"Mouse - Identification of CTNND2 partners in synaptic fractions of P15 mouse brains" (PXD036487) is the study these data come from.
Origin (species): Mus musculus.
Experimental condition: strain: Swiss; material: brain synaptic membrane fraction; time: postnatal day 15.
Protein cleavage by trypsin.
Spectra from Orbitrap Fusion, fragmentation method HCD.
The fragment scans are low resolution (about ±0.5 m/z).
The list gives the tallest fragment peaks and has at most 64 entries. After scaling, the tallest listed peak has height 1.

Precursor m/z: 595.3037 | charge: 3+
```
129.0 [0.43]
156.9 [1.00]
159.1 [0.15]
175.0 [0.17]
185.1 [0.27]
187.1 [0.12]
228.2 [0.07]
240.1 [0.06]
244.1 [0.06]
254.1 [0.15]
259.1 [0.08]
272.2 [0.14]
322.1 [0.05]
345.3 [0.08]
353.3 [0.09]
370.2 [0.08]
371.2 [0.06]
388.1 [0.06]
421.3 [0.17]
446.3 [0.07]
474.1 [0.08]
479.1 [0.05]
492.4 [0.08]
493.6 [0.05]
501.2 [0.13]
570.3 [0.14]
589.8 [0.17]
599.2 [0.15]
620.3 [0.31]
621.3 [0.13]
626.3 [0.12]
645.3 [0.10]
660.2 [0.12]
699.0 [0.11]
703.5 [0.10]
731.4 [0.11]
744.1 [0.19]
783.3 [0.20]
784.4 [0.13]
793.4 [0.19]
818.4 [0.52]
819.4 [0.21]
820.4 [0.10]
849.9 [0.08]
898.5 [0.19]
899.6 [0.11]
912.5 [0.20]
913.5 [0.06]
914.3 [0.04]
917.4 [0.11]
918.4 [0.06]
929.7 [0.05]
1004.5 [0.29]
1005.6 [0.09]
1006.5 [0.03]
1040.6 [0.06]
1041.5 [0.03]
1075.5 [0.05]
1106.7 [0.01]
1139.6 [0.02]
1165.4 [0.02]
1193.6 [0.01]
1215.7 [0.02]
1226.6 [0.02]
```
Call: SGNEKEVKEYAQVFR
Certainty: 99%
Precursor mass error: -0.4 ppm
Bond coverage: 10 of 14
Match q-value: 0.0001
Protein match: Catenin alpha-2 (Ctnna2, Q61301)
Taxon: Mus musculus
Precursor neutral mass: 1782.889 Da
Order taken from the database: S1-N3, K5-E6, A11-Q12
Identified fragments:
175.0,y1
322.1,y2
421.3,y3
620.3,y5
783.3,y6
912.5,y7
1040.6,y8
1139.6,y9
570.3,y9²⁺
699.0,y11²⁺
259.1,b3
388.1,b4
645.3,b6
501.2,b9²⁺
156.9,y1-H2O
370.2,b4-H2O
492.4,b9-H2O²⁺
621.3,y5 13C
784.4,y6 13C
913.5,y7 13C
1041.5,y8 13C